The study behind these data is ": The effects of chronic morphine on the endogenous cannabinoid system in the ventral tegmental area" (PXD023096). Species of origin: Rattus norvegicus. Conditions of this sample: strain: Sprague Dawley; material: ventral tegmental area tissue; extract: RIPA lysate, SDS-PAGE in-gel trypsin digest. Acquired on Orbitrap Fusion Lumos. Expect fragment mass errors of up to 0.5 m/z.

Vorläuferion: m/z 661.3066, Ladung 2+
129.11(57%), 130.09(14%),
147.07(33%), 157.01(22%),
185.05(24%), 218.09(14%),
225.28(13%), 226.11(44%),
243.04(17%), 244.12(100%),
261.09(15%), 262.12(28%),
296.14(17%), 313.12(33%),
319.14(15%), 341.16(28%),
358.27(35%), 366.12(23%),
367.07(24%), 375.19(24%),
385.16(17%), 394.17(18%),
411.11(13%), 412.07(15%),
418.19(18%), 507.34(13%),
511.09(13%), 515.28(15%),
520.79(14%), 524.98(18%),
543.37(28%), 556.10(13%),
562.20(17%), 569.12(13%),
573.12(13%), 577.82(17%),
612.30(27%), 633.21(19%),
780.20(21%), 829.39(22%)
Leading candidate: QNSVLM(ox)EENNK
Match confidence: 0.99
Precursor error: +0.5 ppm; Bonds covered: 6 of 10; Protein match: Huntingtin-associated protein 1 (Hap1, P54256); Protein positions: 174-184; Species: Rattus norvegicus
Assigned peaks: 147.07 y1 +K | 261.09 y2 +N | 375.19 y3 +N | 633.21 y5 +EE | 780.20 y6 +M(ox) | 243.04 b2 +QN | 129.11 y1-H2O | 244.12 y2-NH3 | 226.11 b2-NH3 | 313.12 b3-NH3 | 411.11 b4-H2O | 412.07 b4-NH3